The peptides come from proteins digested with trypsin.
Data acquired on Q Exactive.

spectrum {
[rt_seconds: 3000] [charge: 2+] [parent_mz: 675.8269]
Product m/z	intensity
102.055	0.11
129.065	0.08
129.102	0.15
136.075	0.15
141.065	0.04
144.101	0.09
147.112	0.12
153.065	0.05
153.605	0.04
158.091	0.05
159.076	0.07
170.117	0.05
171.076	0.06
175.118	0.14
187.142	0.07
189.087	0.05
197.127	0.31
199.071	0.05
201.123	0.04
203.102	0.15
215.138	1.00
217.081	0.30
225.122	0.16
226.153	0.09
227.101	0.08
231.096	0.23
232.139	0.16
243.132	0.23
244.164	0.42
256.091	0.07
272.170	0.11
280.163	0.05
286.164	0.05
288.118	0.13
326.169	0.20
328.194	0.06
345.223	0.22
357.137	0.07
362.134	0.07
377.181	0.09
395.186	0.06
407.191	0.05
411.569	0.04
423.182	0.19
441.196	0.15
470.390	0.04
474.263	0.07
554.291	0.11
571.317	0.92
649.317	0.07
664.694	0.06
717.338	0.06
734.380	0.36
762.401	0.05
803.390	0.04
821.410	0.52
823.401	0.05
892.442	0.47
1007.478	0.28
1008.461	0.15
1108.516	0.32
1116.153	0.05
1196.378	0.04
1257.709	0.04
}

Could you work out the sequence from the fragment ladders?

The precursor's neutral mass is 1349.639 Da, given m/z 675.8269 and charge 2+.

Series: y; read from: C-terminus; start: water plus a proton (19.018):
y1 175.118: +156.100 = R
y2 232.139: +57.021 = G
y3 345.223: +113.084 = L/I
y4 474.263: +129.040 = E
y5 571.317: +97.054 = P
y6 734.380: +163.063 = Y
y7 821.410: +87.030 = S
y8 892.442: +71.032 = A
y9 1007.478: +115.036 = D
y10 1108.516: +101.038 = T
From the final y ion to the whole peptide (MH+): 242.13 = possibly E + L/I, or K + N (order not shown)

The steps fix <gap 242.13>TDASYPELGR, where a mass stands for residues that they leave open. I and L are not distinguished.

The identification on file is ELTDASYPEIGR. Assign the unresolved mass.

242.13 = EL (calculated 242.127)
Whole peptide: calculated 1349.646 Da, measured 1349.639.

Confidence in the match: almost certain
Matched peaks:
215.138 → a2
571.317 → y5
821.410 → y7
892.442 → y8
734.380 → y6
1108.516 → y10
217.081 → int(TD)
1007.478 → y9
243.132 → b2
345.223 → y3
326.169 → b3-H2O
232.139 → y2
225.122 → b2-H2O
441.196 → b4-H2O
136.075 → Y immonium
175.118 → y1
288.118 → int(TDA)
554.291 → y5-NH3
102.055 → a1
227.101 → int(PE)
474.263 → y4
159.076 → int(AS)
328.194 → y3-NH3
158.091 → y1-NH3
189.087 → int(TD-CO)
199.071 → int(TD-H2O)
141.065 → int(AS-H2O)